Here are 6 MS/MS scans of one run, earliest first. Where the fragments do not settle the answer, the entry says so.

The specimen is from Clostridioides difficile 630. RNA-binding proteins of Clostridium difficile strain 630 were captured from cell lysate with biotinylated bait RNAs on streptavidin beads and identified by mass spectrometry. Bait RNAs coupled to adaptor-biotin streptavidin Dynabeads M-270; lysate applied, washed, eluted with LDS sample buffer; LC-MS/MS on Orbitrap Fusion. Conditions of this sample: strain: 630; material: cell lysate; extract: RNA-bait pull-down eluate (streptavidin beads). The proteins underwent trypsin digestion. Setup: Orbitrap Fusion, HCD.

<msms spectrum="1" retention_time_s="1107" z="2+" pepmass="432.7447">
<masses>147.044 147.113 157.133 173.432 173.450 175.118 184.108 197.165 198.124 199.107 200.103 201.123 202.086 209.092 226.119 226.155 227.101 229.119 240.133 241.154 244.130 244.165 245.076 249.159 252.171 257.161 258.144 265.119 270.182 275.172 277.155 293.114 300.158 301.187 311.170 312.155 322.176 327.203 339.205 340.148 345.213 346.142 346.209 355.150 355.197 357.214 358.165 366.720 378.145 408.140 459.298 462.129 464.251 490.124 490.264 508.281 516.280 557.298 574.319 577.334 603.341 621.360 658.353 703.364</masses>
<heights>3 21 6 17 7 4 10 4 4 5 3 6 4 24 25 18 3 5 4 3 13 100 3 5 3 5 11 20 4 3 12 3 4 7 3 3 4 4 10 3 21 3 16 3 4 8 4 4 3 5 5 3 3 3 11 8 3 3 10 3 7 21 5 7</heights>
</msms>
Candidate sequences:
1) DKLYTPK (confidence 98%)
Mods: none; Monoisotopic mass: 863.4753 Da
What each peak is:
147.113  y1
199.107  int TP
226.119  b2-H2O
226.155  y2-H2O
227.101  b2-NH3
244.130  b2
244.165  y2
249.159  int LY-CO
265.119  int YT
277.155  int LY
311.170  b5^2
327.203  y3-H2O
339.205  b3-H2O
345.213  y3
357.214  b3
366.720  y6-NH3^2
490.264  y4-H2O
508.281  y4
621.360  y5

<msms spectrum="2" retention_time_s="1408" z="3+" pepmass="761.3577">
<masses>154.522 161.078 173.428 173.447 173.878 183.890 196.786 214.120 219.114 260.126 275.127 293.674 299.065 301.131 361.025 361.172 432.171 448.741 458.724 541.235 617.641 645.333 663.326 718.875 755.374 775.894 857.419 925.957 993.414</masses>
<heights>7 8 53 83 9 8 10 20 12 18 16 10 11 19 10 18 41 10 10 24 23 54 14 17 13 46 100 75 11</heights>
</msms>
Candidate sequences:
1) YMHHYNFPAYSVGEARPSR (confidence 90%)
Mods: none; Monoisotopic mass: 2281.0487 Da
What each peak is:
275.127  int HH
293.674  y5^2
301.131  int HY
432.171  b3
617.641  y16^3
645.333  y12^2
663.326  y17^3
718.875  y13^2
755.374  y7-NH3
775.894  y14^2
857.419  y15^2
925.957  y16^2
993.414  b7

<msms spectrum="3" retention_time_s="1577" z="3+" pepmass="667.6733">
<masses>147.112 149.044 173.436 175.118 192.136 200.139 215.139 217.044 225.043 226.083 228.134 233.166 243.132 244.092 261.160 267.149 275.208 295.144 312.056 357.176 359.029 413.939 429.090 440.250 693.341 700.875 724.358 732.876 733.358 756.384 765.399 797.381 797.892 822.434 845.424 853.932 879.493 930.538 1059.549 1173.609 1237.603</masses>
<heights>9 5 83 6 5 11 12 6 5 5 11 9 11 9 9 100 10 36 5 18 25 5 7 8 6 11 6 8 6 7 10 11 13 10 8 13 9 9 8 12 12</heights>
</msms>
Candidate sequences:
1) FFIENLNEDTKEM[+15.9949]VKK (confidence 99%)
Mods: oxidation on M13; Monoisotopic mass: 1999.9925 Da
What each peak is:
147.112  y1
200.139  int NL-CO
215.139  int IE-CO
226.083  int EN-H2O
228.134  int NL
243.132  int IE
244.092  int EN
261.160  y4^2
267.149  a2
275.208  y2
295.144  b2
357.176  int IEN
440.250  y7^2
700.875  y12-CH4SO^2
724.358  y12-NH3^2
732.876  y12^2
845.424  y14-NH3^2
853.932  y14^2
879.493  y7
1173.609  y10-CH4SO
1237.603  y10

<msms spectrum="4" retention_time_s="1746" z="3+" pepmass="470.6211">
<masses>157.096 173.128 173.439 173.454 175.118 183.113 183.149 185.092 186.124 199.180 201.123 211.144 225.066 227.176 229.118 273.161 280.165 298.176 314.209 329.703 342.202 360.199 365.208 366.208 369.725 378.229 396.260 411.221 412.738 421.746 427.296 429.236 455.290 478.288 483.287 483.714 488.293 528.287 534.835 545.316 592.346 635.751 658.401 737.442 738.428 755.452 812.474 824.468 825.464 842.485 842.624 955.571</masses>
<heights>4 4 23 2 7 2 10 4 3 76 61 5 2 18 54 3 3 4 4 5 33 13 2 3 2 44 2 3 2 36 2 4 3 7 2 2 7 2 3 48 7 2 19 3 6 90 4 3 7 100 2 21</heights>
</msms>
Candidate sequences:
1) IIDLISPIGKGQR (confidence 99%)
Mods: none; Monoisotopic mass: 1408.8402 Da
What each peak is:
157.096  int SP-CO
173.128  int IS-CO
175.118  y1
183.113  int IS-H2O
183.149  int PI-CO
185.092  int SP
186.124  int GK
199.180  a2
201.123  int IS
211.144  int PI
227.176  b2
229.118  int ID
273.161  y5^2
280.165  int ISP-H2O
298.176  int ISP
314.209  a3
329.703  y6^2
342.202  b3
360.199  y3
378.229  y7^2
396.260  int PIGK
412.738  y8-H2O^2
421.746  y8^2
429.236  int DLIS
455.290  b4
478.288  y9^2
488.293  y4
528.287  y5-NH3
534.835  y10^2
545.316  y5
592.346  y11^2
658.401  y6
738.428  y7-NH3
755.452  y7
824.468  y8-H2O
825.464  y8-NH3
842.485  y8
955.571  y9

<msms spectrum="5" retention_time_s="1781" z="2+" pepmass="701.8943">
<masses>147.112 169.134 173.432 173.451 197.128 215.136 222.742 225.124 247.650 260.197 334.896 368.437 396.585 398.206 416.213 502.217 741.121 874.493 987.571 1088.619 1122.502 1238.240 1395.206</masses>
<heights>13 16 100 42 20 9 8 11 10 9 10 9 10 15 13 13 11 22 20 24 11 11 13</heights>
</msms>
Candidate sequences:
1) ADKTLGSELDLLK (confidence 90%)
Mods: none; Monoisotopic mass: 1401.7715 Da
What each peak is:
147.112  y1
260.197  y2
398.206  b4-H2O
416.213  b4
874.493  y8
987.571  y9
1088.619  y10

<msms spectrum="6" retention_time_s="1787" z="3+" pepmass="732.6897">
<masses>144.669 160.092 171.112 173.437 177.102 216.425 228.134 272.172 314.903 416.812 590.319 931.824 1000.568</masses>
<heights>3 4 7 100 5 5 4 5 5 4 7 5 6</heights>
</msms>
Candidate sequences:
1) GLGFSDNDM[+15.9949]DKPISILSGGEK (confidence 60%)
What each peak is:
171.112  b2
228.134  b3
590.319  y6
1000.568  y10